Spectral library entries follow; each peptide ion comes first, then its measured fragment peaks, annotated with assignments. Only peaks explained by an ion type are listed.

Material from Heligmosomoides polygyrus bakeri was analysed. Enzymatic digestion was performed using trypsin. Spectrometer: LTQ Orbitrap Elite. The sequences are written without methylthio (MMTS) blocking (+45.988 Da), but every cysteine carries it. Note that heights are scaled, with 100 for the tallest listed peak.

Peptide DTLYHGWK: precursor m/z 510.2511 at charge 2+
904.470=3 <y7>
873.389=6 <b7>
845.394=6 <a7>
803.420=70 <y6>
690.336=100 <y5>
687.310=10 <b6>
544.230=8 <internal YHGW>
527.273=64 <y4>
501.245=30 <parent-H2O²⁺>
471.236=7 <internal LYHG>
452.738=33 <y7²⁺>
443.732=7 <y7-H2O²⁺>
414.214=8 <internal LYH>
402.214=40 <y6²⁺>
390.213=52 <y3>
381.167=8 <internal HGW>
358.151=10 <internal YHG>
345.671=12 <y5²⁺>
333.192=14 <y2>
330.165=13 <b3>
312.155=36 <b3-H2O>
301.131=10 <internal YH>
277.154=3 <internal LY>
264.139=4 <y4²⁺>
217.081=55 <b2>
199.074=17 <b2-H2O>
195.087=7 <internal HG>
189.086=73 <a2>
147.112=31 <y1>
136.075=18 <imm(Y)>
110.070=17 <imm(H)>
ID confidence: confident, 99%

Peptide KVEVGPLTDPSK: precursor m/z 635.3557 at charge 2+
1141.612=30 <y11>
1123.604=5 <b11>
1042.544=58 <y10>
1024.534=8 <y10-H2O>
939.517=58 <b9>
921.504=5 <b9-H2O>
913.502=28 <y9>
824.493=4 <b8>
814.433=54 <y8>
806.479=1 <b8-H2O>
757.411=20 <y7>
723.444=4 <b7>
660.361=1 <y6>
626.844=24 <parent-NH3²⁺>
547.275=8 <y5>
513.305=8 <b5>
496.279=2 <b5-NH3>
456.283=16 <b4>
446.226=9 <y4>
439.257=2 <b4-NH3>
369.214=2 <internal GPLT>
357.214=15 <b3>
331.198=100 <y3>
313.188=6 <y3-H2O>
234.145=10 <y2>
228.169=15 <b2>
211.144=6 <b2-NH3>
185.091=3 <internal PS>
157.097=1 <internal VG>
147.112=13 <y1>
ID confidence: confident, 99%

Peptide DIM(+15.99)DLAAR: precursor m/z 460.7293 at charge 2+
692.340=43 <y6>
628.342=30 <y6-CH4SO>
545.305=35 <y5>
491.182=3 <b4>
430.278=16 <y4>
428.730=13 <parent-CH4SO²⁺>
403.215=4 <y7²⁺>
371.218=2 <y7-CH4SO²⁺>
346.675=10 <y6²⁺>
338.160=4 <y6-NH3²⁺>
317.193=18 <y3>
314.674=16 <y6-CH4SO²⁺>
246.153=6 <y2>
229.118=16 <b2>
201.123=100 <a2>
175.118=7 <y1>
ID confidence: confident, 99%

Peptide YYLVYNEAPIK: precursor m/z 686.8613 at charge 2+
1209.652=7 <y10>
1046.589=53 <y9>
1016.466=2 <b8>
933.505=45 <y8>
834.437=60 <y7>
817.415=1 <y7-NH3>
677.853=2 <parent-H2O²⁺>
671.374=14 <y6>
557.328=5 <y5>
539.282=3 <b4>
511.294=3 <a4>
478.193=3 <internal YNEA>
440.219=27 <b3>
428.287=13 <y4>
407.157=3 <internal YNE>
376.221=3 <internal YLV>
357.250=37 <y3>
339.236=2 <y3-H2O>
327.134=82 <b2>
315.131=3 <internal NEA>
299.139=100 <a2>
277.153=6 <internal YL>
263.140=1 <internal VY>
260.194=2 <y2>
211.144=3 <internal PI>
183.149=3 <internal PI-CO>
136.075=62 <imm(Y)>
130.084=2 <y1-NH3>
ID confidence: confident, 99%

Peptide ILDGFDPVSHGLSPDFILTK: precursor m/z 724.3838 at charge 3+
1314.711=4 <y12>
1227.672=4 <y11>
1090.614=9 <y10>
1029.531=30 <y19²⁺>
1020.522=3 <y19-H2O²⁺>
972.988=100 <y18²⁺>
963.985=7 <y18-H2O²⁺>
920.509=5 <y8>
915.475=26 <y17²⁺>
886.967=4 <y16²⁺>
849.412=2 <b16²⁺>
833.477=5 <y7>
813.431=12 <y15²⁺>
755.917=38 <y14²⁺>
657.857=5 <y12²⁺>
621.398=4 <y5>
614.341=2 <y11²⁺>
435.152=3 <internal DGFD>
361.245=7 <y3>
342.202=4 <b3>
320.124=3 <internal DGF>
286.140=1 <internal LDG>
248.160=9 <y2>
227.175=19 <b2>
199.180=48 <a2>
147.112=3 <y1>
120.080=3 <imm(F)>
110.070=1 <imm(H)>
ID confidence: confident, 99%

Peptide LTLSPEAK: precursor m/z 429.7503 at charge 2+
745.409=72 <y7>
727.399=6 <y7-H2O>
644.361=100 <y6>
626.352=7 <y6-H2O>
531.278=64 <y5>
513.267=5 <y5-H2O>
444.245=80 <y4>
427.215=3 <y4-NH3>
420.746=6 <parent-H2O²⁺>
415.254=1 <b4>
397.241=1 <b4-H2O>
385.172=6 <internal SPEA>
373.209=2 <y7²⁺>
364.203=4 <y7-H2O²⁺>
347.194=3 <y3>
329.182=3 <y3-H2O>
310.212=9 <b3-H2O>
302.171=3 <internal TLS>
298.140=13 <internal PEA>
227.105=11 <internal PE>
222.626=2 <y4²⁺>
218.149=27 <y2>
215.139=54 <b2>
201.121=7 <y2-NH3>
197.128=17 <b2-H2O>
187.144=86 <a2>
147.112=5 <y1>
ID confidence: confident, 99%